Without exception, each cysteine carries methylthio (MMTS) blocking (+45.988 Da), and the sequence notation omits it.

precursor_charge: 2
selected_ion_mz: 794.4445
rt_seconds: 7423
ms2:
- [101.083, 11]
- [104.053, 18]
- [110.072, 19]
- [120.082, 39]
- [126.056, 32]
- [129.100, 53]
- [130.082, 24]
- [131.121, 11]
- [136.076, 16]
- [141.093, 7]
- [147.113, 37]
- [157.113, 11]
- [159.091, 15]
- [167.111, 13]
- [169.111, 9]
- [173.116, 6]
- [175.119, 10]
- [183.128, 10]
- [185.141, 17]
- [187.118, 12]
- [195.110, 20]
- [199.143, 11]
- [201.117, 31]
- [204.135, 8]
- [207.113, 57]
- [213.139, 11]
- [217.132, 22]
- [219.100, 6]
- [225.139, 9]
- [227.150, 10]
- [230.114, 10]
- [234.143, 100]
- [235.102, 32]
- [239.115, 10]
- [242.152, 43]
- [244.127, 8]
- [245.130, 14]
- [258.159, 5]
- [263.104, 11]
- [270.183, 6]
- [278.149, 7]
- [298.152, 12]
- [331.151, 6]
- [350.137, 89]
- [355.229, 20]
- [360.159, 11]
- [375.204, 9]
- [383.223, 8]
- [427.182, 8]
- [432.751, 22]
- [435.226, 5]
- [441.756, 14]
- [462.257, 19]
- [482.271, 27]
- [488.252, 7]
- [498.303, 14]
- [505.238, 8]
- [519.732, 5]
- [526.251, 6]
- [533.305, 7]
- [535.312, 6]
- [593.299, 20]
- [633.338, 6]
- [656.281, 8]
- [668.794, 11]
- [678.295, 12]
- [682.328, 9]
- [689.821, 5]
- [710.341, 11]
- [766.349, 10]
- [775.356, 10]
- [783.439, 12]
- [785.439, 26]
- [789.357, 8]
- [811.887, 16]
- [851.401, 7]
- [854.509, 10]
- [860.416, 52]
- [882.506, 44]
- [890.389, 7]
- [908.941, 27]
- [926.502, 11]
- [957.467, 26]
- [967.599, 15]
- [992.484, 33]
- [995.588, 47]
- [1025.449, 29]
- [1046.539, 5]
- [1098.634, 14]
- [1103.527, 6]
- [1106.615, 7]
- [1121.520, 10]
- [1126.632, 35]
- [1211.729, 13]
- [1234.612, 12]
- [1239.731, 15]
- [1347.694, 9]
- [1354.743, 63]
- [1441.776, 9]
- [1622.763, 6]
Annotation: 104.053 = Imm-M; 147.113 = y1; 234.143 = y2; 360.159 = int(MLD); 432.751 = b8-H2O(2+); 441.756 = b8(2+); 462.257 = y4; 482.271 = b4; 498.303 = b9(2+); 593.299 = y5; 783.439 = b7; 785.439 = p-H2O(2+); 854.509 = a8; 882.506 = b8; 967.599 = a9; 995.588 = b9; 1098.634 = a10; 1106.615 = y10; 1126.632 = b10; 1354.743 = b12; 1441.776 = b13
Ranked matches:
- RLPDLSTVIMLDSK [0.99]
PTMs: none; Formula: C69H122N18O22S; Explained intensity: 32%; Backbone bonds with an ion: 7 of 13; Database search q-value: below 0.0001; Protein: Medium-chain acyl-CoA ligase ACSF2, mitochondrial (ACSF2, A0A8V1AJQ5); Taxon: Gallus gallus; Residues whose order the peaks leave open: R1-D4, L5-T7, L11-D12

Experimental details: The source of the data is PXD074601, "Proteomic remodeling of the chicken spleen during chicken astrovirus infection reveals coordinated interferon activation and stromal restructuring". Taxonomy: Gallus gallus. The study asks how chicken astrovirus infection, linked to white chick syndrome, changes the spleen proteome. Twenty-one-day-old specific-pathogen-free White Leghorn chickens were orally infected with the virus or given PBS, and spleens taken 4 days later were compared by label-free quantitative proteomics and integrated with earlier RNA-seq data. The enzyme used for digestion was trypsin. The data come from Q Exactive.